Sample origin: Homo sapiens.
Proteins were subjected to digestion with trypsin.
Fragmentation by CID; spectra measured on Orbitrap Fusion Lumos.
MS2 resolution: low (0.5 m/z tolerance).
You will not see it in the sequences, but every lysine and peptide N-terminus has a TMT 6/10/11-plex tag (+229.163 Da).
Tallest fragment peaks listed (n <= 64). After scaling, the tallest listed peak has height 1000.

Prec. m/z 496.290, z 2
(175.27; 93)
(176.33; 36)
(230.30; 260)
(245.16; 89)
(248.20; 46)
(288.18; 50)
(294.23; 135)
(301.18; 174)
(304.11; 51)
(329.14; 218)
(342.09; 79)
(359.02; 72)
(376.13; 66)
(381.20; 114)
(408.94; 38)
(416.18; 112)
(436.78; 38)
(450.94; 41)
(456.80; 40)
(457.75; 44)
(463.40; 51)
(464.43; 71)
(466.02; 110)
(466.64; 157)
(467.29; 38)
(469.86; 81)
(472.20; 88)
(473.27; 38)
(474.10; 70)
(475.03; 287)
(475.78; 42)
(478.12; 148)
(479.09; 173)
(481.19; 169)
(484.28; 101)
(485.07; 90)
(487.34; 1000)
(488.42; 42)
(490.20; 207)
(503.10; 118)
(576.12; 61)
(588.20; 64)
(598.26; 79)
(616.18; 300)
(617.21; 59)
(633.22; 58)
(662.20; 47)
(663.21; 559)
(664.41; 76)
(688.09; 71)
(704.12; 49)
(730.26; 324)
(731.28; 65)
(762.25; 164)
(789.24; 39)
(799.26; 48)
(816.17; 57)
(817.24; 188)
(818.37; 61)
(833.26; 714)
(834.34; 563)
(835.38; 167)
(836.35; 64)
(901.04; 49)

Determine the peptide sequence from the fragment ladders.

The precursor m/z of 496.290 at charge 2+ translates to a neutral mass of 990.565 Da.

For the y series, read from the C-terminus and start from water plus a proton (19.018):
y? 376.13: +357.11 = a mass that would fit K(+229.16)
y? 576.12: +199.99 = a gap, perhaps A + E, or C + P, or L/I + S, or T + V
y? 663.21: +87.09 = S
The last y ion falls 328.36 short of MH+, which corresponds to V with the terminal +229.16

In the b series, reading runs from the N-terminus and begins at a proton (1.007):
b1 329.14: +328.13 = V with the terminal +229.16
b2 416.18: +87.04 = S
b3 503.10: +86.92 = S
b4 616.18: +113.08 = L/I
b5 730.26: +114.08 = N
b6 817.24: +86.98 = S
From the last b ion to the whole peptide (MH+, less water): 156.32 = R

So the match is VSSINSR, and its mass works out to 990.566 Da. Caveat: nothing in these steps tells L from I.

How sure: 95%
Fragment matches:
- p-H2O 2+, 487.34
- y6, 663.21
- b5, 730.26
- b4, 616.18
- a3, 475.03
- b1, 329.14
- b6, 817.24
- a1, 301.18
- b3, 503.10
- b2, 416.18
- y4 2+, 245.16
- y4-NH3, 472.20
- b4-H2O, 598.26
- y6 M+1, 664.41
- y3-NH3, 359.02
- y3, 376.13
- b5 M+1, 731.28
- y5, 576.12
- b6 M+1, 818.37
- b4 M+1, 617.21
- b6-H2O, 799.26
- y4-NH3 M+1, 473.27